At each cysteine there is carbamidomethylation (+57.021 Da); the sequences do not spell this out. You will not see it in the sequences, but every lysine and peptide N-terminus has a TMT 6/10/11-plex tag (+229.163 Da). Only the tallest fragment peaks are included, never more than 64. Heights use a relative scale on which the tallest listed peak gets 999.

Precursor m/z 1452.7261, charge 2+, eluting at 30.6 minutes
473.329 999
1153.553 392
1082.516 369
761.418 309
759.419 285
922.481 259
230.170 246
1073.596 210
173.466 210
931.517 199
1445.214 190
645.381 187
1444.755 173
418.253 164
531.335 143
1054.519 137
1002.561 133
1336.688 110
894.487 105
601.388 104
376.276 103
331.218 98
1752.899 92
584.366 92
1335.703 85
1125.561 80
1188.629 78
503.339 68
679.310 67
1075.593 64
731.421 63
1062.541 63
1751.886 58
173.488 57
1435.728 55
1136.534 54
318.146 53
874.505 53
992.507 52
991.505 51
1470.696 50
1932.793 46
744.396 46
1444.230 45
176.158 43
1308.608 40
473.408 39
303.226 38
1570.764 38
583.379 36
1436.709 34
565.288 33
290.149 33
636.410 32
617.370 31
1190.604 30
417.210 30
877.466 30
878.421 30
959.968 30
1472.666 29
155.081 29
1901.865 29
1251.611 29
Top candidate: TSLNNYCAPGYVFDAAGICQPK
How sure: almost certain, 99%
Theoretical neutral mass: 2903.4352 Da
Measured neutral mass: 2903.438 Da
Fragment matches:
mz,ion
155.081,PG internal
230.170,intact tag
303.226,a1
318.146,PGY internal
331.218,b1
376.276,y1
418.253,b2
473.329,y2
503.339,a3
531.335,b3
583.379,y3-H2O
584.366,y3-NH3
601.388,y3
645.381,b4
679.310,PGYVFD internal
731.421,a5
744.396,y4-NH3
759.419,b5
761.418,y4
874.505,y5
894.487,a6
922.481,b6
931.517,y6
1002.561,y7
1054.519,a7
1073.596,y8
1082.516,b7
1125.561,a8
1136.534,b8-NH3
1153.553,b8
1188.629,y9
1335.703,y10
1444.230,precursor-NH3 2+
1470.696,b11
1751.886,y14
1752.899,y14 isotope

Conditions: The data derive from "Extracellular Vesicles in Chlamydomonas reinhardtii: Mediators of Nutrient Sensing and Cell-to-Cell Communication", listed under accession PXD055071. The sample material stems from Chlamydomonas reinhardtii. Cells grown in TAP or nitrogen-free TAP under continuous light at 25 °C; extracellular vesicles isolated from culture medium and proteins analysed by LC-MS/MS on an Orbitrap Fusion. Experimental condition: material: extracellular vesicles from culture medium. Digestion was done with trypsin. Instrument: Orbitrap Fusion, HCD.